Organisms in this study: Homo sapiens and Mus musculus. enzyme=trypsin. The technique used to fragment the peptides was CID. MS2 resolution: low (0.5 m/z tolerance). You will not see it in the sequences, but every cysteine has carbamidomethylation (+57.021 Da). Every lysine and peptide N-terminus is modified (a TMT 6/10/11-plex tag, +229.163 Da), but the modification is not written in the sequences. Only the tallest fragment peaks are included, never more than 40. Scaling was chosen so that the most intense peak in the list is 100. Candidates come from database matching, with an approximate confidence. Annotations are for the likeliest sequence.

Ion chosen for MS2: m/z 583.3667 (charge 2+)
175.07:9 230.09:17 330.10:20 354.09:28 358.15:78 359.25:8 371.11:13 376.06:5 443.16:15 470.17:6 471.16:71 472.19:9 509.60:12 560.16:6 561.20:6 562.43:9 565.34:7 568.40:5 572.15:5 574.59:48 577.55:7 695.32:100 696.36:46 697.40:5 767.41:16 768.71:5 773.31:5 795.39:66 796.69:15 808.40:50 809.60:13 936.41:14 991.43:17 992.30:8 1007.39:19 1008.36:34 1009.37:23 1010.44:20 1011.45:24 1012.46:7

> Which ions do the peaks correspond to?
y1 (175.07), y3 (371.11), y4 (470.17), y6 (695.32), y7 (808.40), b1 (358.15), b2 (471.16), b3 (568.40), b5 (795.39), b7 (991.43), y3-NH3 (354.09), a1 (330.10), a2 (443.16), a5 (767.41), precursor-H2O++ (574.59), b1 isotope (359.25), b2 isotope (472.19), y7 isotope (809.60), b7 isotope (992.30)

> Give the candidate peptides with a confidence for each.
QLPQVPVR, high, 99%